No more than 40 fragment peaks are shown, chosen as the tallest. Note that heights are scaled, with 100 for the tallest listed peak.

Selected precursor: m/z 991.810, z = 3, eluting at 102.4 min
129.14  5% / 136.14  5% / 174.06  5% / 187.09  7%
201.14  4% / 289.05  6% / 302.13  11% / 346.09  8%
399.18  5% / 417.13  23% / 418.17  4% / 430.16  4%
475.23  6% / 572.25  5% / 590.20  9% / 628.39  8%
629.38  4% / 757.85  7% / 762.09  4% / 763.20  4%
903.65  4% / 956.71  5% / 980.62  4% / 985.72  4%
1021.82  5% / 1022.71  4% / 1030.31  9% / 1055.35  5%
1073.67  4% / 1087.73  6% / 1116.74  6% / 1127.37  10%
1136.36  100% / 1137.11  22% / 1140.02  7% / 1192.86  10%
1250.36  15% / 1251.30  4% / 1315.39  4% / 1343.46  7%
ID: [Acetyl]-MDGEDIPDFSSLKEETAYWKELSLK (90%)
Chemical formula: C133H201N29O46S; Calculated monoisotopic mass: 2972.4001 Da; Matched intensity: 56%; Backbone bonds with an ion: 10 of 24; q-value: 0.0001; Source protein: Nuclear distribution protein nudE-like 1 (Ndel1, Q9ERR1); Residues: 1-25; Taxon: Mus musculus; Order not shown by the fragments: S10-Y18, W19-K25
Interpreted peaks: 1136.36 (y19^2+), 1250.36 (y21^2+), 1192.86 (y20^2+), 1127.37 (y19-H2O^2+), 1030.31 (y17^2+), 590.20 (b5), 346.09 (b3), 1343.46 (y23^2+), 475.23 (b4), 1087.73 (y18^2+), 289.05 (b2), 174.06 (b1), 136.14 (imm Y), 129.14 (y1-H2O), 956.71 (y16^2+), 903.65 (y7)

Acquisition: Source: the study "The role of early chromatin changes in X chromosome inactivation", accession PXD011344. Sampled organism(s): Mus musculus. Recorded for this sample: strain: TX1072 female embryonic stem cell line or derived clone; material: embryonic stem cell nuclear extract; extract: anti-FLAG immunoprecipitation, on-bead digest. The digest was prepared with trypsin. Spectra were acquired by HCD fragmentation; the instrument was Orbitrap Fusion. MS2 resolution: low (0.5 m/z tolerance).